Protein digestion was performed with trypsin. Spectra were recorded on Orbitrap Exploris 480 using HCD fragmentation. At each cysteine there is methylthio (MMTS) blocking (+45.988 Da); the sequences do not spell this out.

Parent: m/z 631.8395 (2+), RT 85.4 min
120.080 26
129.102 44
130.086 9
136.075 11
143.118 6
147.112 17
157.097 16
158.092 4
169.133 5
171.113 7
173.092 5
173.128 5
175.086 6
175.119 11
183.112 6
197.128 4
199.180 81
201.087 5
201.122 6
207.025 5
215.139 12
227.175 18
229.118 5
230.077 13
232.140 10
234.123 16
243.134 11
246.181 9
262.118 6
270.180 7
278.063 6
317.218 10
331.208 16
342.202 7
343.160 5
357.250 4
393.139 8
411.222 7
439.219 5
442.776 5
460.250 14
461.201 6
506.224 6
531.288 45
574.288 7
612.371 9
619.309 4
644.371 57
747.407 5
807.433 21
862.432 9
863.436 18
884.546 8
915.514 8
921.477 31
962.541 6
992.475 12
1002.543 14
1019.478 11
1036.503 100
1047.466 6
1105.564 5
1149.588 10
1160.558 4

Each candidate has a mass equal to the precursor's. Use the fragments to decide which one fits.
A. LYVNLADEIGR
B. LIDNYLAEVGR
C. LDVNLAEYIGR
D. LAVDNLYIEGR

B, that is, LIDNYLAEVGR.

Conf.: firm, 99%
Fragment annotation: 129.10 VG-CO internal | 136.08 immonium Y | 157.10 VG internal | 158.09 y1-NH3 | 173.09 AE-CO internal | 175.12 y1 | 199.18 a2 | 201.09 AE internal | 201.12 ID-CO internal | 227.18 b2 | 229.12 ID internal | 230.08 DN internal | 232.14 y2 | 331.21 y3 | 342.20 b3 | 343.16 IDN internal | 393.14 DNY internal | 439.22 b4-NH3 | 460.25 y4 | 506.22 IDNY internal | 531.29 y5 | 619.31 b5 | 644.37 y6 | 807.43 y7 | 921.48 y8 | 1019.48 y9-NH3 | 1036.50 y9 | 1149.59 y10